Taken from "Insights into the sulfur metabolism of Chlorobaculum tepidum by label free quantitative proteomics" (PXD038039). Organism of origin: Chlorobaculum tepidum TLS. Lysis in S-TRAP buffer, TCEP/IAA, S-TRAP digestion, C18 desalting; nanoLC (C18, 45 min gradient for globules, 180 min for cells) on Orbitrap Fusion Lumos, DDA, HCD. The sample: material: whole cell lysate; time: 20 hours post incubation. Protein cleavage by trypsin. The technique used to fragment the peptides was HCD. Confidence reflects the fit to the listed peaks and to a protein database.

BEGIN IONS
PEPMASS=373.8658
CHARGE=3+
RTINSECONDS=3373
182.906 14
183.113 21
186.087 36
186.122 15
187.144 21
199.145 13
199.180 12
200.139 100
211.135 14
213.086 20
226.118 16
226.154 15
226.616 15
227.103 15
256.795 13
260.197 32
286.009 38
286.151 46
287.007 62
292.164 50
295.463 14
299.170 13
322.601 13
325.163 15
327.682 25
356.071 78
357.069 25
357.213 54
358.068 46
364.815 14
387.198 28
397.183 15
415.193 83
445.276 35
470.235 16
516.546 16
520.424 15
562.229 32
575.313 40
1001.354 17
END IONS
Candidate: REEM(+15.99)LANIK - 0.99
PTMs: oxidation on M4
Calculated mass: 1118.5754 Da
Bond coverage: 5 of 8
Protein match: 30S ribosomal protein S1 (rpsA, Q8KFN4)
Protein positions: 173-181
Protein's organism: Chlorobaculum tepidum
Precursor neutral mass: 1118.576 Da
Order not shown by the fragments: R1-E2, A6-N7, I8-K9
Peak assignments:
260.197: y2 +IK
445.276: y4 +AN
286.151: b2 +RE
415.193: b3 +E
562.229: b4 +M(+15.99)
357.213: y3-NH3
397.183: b3-H2O
387.198: a3
299.170: LAN internal